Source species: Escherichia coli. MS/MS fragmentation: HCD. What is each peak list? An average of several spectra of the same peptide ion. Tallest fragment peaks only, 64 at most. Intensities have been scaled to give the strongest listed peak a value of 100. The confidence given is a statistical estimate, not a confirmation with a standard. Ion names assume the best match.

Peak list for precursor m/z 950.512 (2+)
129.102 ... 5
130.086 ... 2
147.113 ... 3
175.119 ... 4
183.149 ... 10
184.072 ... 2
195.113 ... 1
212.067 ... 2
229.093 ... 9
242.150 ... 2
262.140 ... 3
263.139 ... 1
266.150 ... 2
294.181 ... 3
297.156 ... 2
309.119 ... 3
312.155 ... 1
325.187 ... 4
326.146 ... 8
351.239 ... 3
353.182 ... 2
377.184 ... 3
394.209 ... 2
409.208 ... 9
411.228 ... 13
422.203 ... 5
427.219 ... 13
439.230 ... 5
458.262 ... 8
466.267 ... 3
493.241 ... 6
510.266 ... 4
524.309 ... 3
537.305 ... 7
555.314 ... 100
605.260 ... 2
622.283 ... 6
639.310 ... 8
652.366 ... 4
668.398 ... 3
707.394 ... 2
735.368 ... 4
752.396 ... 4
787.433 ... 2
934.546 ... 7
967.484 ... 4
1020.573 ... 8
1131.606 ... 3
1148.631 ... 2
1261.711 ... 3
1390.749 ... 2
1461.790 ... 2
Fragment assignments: y1 = 147.113; y2 = 262.140; y4 = 458.262; y5 = 555.314; y6 = 668.398; y10 = 1020.573; y11 = 1148.631; y12 = 1261.711; y13 = 1390.749; y14 = 1461.790; b2 = 229.093; b3 = 326.146; b4 = 439.230; b5 = 510.266; b6 = 639.310; b7 = 752.396; b9 = 967.484; y1-H2O = 129.102; y1-NH3 = 130.086; y5-H2O = 537.305; y11-NH3 = 1131.606; b2-NH3 = 212.067; b3-NH3 = 309.119; b4-NH3 = 422.203; b5-NH3 = 493.241; b6-NH3 = 622.283; b7-NH3 = 735.368; int. PP = 195.113; int. LQ = 242.150; int. PPA = 266.150; int. PPV = 294.181; int. PVD = 312.155; int. NPI = 325.187; int. SPPA = 353.182; int. PPVD = 409.208; int. PIAE = 411.228; int. PIAEL = 524.309; int. PIAELQ = 652.366; y2 isotope = 263.139
What it could be:
  NNPIAELQSPPAIPPVDK, probability 99%
Modified residues: none; Chemical formula: C85H138N22O27; Calculated mass: 1899.0102 Da; Intensity explained: 83%; Bonds covered: 13 of 17; Residues the ladder does not order: P10-A12, P15-V16